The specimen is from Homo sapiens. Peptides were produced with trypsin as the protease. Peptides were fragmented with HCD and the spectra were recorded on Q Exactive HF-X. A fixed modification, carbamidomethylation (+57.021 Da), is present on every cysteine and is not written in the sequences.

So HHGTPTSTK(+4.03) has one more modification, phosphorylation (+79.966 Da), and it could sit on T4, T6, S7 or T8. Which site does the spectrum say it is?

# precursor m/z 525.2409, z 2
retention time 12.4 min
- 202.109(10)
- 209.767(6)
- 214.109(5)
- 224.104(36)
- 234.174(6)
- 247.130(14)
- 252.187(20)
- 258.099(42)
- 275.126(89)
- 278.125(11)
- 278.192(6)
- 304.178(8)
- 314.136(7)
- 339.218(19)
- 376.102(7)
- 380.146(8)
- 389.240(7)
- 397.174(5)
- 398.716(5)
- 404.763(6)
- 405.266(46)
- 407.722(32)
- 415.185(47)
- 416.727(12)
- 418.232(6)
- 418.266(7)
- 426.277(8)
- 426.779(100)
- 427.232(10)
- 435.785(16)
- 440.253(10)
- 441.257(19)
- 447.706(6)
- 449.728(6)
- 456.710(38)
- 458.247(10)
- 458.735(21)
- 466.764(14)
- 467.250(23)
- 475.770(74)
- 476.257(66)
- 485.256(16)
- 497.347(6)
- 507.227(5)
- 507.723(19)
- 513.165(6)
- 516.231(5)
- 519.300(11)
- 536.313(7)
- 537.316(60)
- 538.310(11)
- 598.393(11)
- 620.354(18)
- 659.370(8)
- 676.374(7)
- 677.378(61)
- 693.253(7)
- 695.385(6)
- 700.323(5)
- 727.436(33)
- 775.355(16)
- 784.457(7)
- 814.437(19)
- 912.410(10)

The site turns out to be T4: HHGT(+79.97)PTSTK(+4.03). Ion evidence (b4 at 513.165 and y5 at 537.316) fits T4, not T6. Ion(s) y3 at 339.218, b4 at 513.165 and y5 at 537.316: match for T4, no match for S7. On the basis of y2 at 252.187, y3 at 339.218 and y5 at 537.316, the site that fits is T4, not T8.

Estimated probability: 99%
Peak annotations:
234.17: y2-H2O
247.13: a2
252.19: y2
275.13: b2
314.14: b3-H2O
339.22: y3
376.10: int. HGT(+79.97)
407.72: y8-H3PO4^2+
415.19: b4-H3PO4
447.71: y8-H2O^2+
456.71: y8^2+
476.26: precursor-H3PO4^2+
513.17: b4
516.23: precursor-H2O^2+
537.32: y5
620.35: y6-H3PO4
677.38: y7-H3PO4
693.25: b6-H2O
700.32: b7-H3PO4
775.36: y7
814.44: y8-H3PO4
912.41: y8